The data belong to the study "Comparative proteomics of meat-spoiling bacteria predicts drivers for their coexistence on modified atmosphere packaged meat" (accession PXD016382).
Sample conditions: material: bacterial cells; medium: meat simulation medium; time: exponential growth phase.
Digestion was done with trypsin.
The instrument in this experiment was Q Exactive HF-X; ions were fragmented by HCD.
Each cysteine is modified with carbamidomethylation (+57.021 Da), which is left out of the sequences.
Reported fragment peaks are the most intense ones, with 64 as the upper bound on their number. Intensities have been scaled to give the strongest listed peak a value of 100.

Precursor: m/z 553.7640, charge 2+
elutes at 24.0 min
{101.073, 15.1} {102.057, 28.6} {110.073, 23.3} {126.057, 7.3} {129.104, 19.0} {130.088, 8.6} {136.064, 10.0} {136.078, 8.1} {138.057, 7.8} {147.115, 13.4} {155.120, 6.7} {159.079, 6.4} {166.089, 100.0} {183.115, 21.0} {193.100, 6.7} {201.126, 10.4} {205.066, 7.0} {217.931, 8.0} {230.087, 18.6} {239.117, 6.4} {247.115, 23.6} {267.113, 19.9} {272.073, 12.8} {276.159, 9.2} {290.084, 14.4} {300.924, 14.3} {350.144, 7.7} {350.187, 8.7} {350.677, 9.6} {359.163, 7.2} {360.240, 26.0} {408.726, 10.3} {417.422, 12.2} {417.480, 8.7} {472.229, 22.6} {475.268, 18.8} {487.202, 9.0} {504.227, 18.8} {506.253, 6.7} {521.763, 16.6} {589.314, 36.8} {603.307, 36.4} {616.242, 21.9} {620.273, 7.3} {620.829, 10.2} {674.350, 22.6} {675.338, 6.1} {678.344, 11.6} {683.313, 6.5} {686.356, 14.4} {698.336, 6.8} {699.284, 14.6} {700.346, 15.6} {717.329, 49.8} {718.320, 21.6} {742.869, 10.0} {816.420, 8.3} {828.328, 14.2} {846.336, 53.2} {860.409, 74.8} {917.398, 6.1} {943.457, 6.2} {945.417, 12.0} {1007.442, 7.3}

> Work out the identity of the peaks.
860.41 is y8, 603.31 is y5, 102.06 is imm E, 247.12 is b2, 674.35 is y6, 472.23 is y9-CH4SO++, 183.12 is b2-CH4SO, 129.10 is y1-H2O, 504.23 is y9++, 521.76 is p-CH4SO++, 147.12 is y1, 276.16 is y2, 130.09 is y1-NH3, 1007.44 is y9, 506.25 is y4

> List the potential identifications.
VM[Oxidation]GEAPTEEK
Confidence: 99%

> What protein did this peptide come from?
Phosphoglucosamine mutase (glmM, A0A2R7ZWE5, Carnobacterium divergens), residues 423 to 432; number of other genes with the same peptide: 1.

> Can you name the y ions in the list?
y1, y2, y4, y5, y6, y8 and y9.

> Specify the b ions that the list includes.
b2.

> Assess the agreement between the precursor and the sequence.
The m/z calculates to 553.7553, so the error is +15.6 ppm.